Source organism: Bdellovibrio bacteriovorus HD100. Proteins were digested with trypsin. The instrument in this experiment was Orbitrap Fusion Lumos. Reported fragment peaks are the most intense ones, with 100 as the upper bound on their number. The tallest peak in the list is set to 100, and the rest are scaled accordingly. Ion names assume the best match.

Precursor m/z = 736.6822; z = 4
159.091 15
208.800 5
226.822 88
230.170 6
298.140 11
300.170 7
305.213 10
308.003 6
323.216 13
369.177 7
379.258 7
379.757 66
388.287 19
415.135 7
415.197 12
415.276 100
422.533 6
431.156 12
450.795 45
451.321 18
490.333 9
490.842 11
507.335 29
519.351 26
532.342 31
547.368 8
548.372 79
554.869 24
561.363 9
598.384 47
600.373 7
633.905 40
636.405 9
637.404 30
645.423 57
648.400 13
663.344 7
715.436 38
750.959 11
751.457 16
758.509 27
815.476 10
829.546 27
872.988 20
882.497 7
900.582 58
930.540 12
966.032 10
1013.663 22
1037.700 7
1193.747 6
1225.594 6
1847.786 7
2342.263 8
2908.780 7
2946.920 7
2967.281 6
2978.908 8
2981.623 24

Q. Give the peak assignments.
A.
451.321 → y1 +K(+304.21)
548.372 → y2 +P
490.842 → y3++ +K(+304.21)
1037.700 → y4 +G
519.351 → y4++
554.869 → y5++ +A
598.384 → y6++ +S
633.905 → y7++ +A
715.436 → y8++ +Y
750.959 → y9++ +A
815.476 → y10++ +E
872.988 → y11++ +D
966.032 → y12++ +W
532.342 → b3 +(+304.21)-GAV
645.423 → b4 +L
758.509 → b5 +L
829.546 → b6 +A
900.582 → b7 +A
1013.663 → b8 +L
300.170 → LW internal
415.197 → LWD internal
431.156 → WDE internal
490.333 → GK(+304.21) internal
561.363 → AGK(+304.21) internal
648.400 → SAGK(+304.21) internal
159.091 → immonium W
305.213 → intact tag
751.457 → y9++ M+1

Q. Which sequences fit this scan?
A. (+304.21)-GAVLLAALWDEAYASAGK(+304.21)PK(+304.21)
Chance of being right: 0.99